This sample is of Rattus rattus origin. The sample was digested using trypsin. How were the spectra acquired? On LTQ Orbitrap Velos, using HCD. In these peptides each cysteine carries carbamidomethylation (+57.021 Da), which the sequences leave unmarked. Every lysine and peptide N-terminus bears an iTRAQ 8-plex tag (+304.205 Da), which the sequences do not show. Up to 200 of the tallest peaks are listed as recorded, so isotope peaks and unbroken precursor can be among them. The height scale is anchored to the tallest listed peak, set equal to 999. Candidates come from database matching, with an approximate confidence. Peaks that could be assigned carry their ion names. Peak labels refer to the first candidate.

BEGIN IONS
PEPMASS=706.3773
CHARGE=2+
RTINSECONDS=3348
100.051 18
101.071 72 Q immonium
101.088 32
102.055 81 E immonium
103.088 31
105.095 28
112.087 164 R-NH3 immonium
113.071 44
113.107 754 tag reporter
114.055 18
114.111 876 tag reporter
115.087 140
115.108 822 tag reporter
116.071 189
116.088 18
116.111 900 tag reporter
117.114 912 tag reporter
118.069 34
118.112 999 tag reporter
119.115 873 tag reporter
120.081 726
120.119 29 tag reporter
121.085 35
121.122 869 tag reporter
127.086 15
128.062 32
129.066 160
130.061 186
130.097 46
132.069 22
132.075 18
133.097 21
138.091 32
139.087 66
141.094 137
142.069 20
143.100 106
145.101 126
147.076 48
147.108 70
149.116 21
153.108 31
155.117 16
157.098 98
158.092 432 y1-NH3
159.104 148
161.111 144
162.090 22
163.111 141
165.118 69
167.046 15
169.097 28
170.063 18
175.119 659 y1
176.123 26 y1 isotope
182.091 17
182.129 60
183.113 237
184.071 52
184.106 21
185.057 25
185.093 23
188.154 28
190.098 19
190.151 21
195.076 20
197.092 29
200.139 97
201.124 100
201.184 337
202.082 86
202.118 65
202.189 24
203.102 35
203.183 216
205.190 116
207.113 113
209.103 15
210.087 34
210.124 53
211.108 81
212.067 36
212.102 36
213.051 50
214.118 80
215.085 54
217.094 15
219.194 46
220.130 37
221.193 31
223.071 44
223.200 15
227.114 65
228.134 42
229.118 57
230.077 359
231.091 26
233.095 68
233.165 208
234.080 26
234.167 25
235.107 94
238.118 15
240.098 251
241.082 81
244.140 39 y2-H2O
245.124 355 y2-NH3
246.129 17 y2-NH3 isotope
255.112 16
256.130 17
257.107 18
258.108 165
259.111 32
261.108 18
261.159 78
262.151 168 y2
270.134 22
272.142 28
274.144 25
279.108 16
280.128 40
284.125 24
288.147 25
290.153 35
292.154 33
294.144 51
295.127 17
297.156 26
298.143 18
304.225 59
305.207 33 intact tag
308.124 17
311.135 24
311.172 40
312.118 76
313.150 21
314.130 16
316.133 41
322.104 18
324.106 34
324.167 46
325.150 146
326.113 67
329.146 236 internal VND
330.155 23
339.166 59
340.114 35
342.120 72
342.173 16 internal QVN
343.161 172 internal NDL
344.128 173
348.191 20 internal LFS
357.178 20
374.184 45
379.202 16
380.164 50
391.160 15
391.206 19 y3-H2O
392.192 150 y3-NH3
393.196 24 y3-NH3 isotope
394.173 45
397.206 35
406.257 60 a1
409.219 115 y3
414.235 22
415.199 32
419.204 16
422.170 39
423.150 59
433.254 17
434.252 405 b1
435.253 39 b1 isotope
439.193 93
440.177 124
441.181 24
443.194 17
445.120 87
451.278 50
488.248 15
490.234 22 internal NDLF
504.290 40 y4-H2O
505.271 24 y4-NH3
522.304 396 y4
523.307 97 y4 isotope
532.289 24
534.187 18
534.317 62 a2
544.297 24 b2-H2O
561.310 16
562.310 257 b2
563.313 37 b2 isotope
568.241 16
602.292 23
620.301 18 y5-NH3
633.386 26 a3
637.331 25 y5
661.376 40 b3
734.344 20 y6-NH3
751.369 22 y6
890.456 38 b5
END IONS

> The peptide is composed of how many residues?
9 amino acid residues.

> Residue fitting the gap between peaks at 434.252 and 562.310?
Observed 128.058, residue mass 128.059, matched to glutamine (Q).

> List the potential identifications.
#1 EQVNDLFSR [very strong]